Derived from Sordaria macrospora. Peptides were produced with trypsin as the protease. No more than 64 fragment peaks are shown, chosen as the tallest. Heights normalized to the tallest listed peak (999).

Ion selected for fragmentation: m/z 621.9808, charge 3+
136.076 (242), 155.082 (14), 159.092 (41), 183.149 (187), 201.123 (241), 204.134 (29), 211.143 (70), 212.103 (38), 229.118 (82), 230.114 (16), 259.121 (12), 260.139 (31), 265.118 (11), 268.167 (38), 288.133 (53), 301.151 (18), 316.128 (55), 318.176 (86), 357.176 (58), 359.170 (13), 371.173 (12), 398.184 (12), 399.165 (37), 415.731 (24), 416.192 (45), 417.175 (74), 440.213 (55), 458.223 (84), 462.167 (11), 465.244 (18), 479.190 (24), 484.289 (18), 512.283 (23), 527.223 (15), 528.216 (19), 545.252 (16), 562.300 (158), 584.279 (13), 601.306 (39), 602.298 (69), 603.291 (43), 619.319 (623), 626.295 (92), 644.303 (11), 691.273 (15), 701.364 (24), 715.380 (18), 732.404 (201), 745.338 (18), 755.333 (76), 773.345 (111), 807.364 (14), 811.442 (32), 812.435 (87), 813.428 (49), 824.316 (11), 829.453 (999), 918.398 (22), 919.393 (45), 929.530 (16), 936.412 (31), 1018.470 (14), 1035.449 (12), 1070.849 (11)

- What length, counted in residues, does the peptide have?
  16 residues long.

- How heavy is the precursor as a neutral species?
  With 1.00728 as the proton mass, (m/z − 1.00728) × 3 = 1862.921 Da.

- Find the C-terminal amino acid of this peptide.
  Lysine, i.e. K.

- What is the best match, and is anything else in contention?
  DIQTWEYVPLGPFNGK (very high)

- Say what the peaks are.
  imm. Y at 136.076; internal GP at 155.082; imm. W at 159.092; internal PL-CO at 183.149; a2 at 201.123; y2 at 204.134; internal PL at 211.143; internal QT-H2O at 212.103; b2 at 229.118; internal QT at 230.114; internal TW-CO at 260.139; internal PLG at 268.167; internal TW at 288.133; y3-NH3 at 301.151; internal WE at 316.128; y3 at 318.176; b3 at 357.176; internal PFN at 359.170; internal QTW-H2O at 398.184; internal TWE-H2O at 399.165; internal QTW at 416.192; internal TWE at 417.175; b4-H2O at 440.213; b4 at 458.223; y4 at 465.244; internal WEY at 479.190; internal PLGPF at 512.283; y5 at 562.300; y6-NH3 at 602.298; y6 at 619.319; b5-H2O at 626.295; b5 at 644.303; y7-NH3 at 715.380; y7 at 732.404; b6-H2O at 755.333; b6 at 773.345; y8-NH3 at 812.435; y8 at 829.453; b7-H2O at 918.398; b7 at 936.412

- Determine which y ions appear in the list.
  y2, y3, y4, y5, y6, y7 and y8.

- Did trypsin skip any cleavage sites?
  None present.